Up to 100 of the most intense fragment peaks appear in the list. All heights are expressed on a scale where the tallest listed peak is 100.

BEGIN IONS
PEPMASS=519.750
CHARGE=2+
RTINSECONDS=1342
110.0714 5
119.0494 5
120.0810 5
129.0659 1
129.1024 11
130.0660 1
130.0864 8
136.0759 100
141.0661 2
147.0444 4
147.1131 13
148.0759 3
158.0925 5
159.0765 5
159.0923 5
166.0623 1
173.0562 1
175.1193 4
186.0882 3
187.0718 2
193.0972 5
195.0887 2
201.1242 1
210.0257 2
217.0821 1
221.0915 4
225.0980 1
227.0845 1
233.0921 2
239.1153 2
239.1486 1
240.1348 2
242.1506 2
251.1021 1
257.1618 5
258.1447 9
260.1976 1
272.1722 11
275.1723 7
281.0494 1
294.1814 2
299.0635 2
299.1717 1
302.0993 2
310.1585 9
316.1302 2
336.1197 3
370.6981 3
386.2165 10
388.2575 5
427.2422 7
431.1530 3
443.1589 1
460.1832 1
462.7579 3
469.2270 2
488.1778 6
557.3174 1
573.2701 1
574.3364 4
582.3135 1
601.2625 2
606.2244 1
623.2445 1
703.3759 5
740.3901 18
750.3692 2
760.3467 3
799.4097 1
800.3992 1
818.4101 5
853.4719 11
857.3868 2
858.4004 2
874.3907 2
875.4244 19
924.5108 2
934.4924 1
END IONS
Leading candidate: YGDEWIQK (almost certain)
Intensity explained: 57% | Bonds covered: 7 of 7 | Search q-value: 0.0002 | Order taken from the database: none
Ion assignments:
mz,ion
129.1024,y_1-H2O+
130.0864,y_1-NH3+
136.0759,imm Y
147.1131,y_1+
159.0923,imm W
173.0562,GD internal
193.0972,a_2+
221.0915,b_2+
242.1506,IQ internal
257.1618,y_2-H2O+
258.1447,y_2-NH3+
275.1723,y_2+
302.0993,GDE internal
316.1302,EW internal
336.1197,b_3+
388.2575,y_3+
488.1778,GDEW internal
557.3174,y_4-NH3+
574.3364,y_4+
703.3759,y_5+
800.3992,y_6-H2O+
818.4101,y_6+
858.4004,y_7-NH3+
875.4244,y_7+

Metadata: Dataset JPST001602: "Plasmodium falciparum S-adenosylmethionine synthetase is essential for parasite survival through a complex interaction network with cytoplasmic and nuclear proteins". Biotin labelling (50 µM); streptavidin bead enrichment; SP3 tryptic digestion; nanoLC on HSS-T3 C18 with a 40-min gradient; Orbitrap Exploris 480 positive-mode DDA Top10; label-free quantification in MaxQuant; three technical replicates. Conditions of this sample: organism: Plasmodium falciparum; strain: NF54; extract: streptavidin pull-down of biotinylated proteins; method: nanoLC-MS/MS Orbitrap Exploris 480 DDA positive mode. The proteins had been digested by trypsin. Frag. method: HCD.